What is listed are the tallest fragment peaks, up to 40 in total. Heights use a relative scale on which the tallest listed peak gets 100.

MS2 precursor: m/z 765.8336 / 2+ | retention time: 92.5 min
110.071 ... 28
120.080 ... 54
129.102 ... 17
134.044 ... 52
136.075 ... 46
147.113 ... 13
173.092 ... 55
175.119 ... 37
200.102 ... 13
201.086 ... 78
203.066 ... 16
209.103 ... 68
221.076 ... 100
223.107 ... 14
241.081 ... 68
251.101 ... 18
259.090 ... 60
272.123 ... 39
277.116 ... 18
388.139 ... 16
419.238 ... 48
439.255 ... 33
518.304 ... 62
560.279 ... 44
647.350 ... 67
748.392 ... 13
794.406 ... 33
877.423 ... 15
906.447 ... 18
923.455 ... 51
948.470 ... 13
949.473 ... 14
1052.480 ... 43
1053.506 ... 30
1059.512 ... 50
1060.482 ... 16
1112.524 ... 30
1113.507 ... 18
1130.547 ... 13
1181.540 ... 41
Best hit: HAPLVEFEEEESD
How sure: firm, 99%
Not ruled out: none found
Monoisotopic mass: 1529.6522 Da
Protein match: Methylcrotonoyl-CoA carboxylase subunit alpha, mitochondrial (Mccc1, Q99MR8)
Species: Mus musculus
Neutral mass: 1529.653 Da
Specificity: one end was not made by the enzyme
Order not shown by the fragments: H1-A2, P3-L4
Peak assignments:
110.071  immonium H
120.080  immonium F
134.044  y1
203.066  y2-18
209.103  b2
221.076  y2
241.081  int EE-18
259.090  int EE
277.116  int EF
419.238  b4
439.255  int PLVE
518.304  b5
647.350  b6
794.406  b7
923.455  b8
1181.540  b10

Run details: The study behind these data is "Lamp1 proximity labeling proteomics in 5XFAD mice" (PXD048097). The analysed material came from Mus musculus. The peptides result from digestion with trypsin. The instrument was Q Exactive, and the fragmentation method was HCD.